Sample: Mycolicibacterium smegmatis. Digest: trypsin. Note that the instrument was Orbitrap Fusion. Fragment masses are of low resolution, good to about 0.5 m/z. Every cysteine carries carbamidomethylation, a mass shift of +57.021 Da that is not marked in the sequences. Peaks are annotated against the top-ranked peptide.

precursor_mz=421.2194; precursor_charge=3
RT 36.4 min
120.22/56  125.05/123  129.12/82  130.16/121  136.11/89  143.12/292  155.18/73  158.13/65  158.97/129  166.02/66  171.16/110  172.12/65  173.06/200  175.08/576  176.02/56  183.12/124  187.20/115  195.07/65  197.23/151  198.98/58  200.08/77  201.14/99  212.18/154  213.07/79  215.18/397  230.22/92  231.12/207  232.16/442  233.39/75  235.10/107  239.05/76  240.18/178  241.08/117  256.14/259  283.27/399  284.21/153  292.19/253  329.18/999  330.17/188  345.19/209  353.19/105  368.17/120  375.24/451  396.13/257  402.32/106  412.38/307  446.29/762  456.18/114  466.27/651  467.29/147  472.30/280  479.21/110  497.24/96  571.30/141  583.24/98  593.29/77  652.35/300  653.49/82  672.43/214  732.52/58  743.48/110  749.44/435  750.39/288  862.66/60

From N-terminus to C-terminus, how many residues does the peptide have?
Residue count: 11.

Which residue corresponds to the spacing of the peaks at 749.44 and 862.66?
The difference is 113.22, which corresponds to leucine or isoleucine (L/I), residue mass 113.08.

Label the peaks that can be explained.
y1 175.08; y2 232.16; y3 329.18; y4 466.27; y5 652.35; y6 749.44; y6 2+ 375.24; y7 862.66; b2 143.12; y1-NH3 158.13; y2-NH3 215.18; b2-H2O 125.05; b6-NH3 593.29; W immonium 158.97; y5 isotope 653.49

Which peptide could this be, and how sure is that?
1. AAQELPWHPGR 0.99

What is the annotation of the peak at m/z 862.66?
The signal at m/z 862.66 corresponds to y7, namely the last 7 residues (LPWHPGR), charge 1+.

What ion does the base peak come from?
The signal at m/z 329.18 is annotated y3: the last 3 residues (PGR), charge 1+.

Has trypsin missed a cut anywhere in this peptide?
Missed cleavages: none.

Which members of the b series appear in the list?
b2.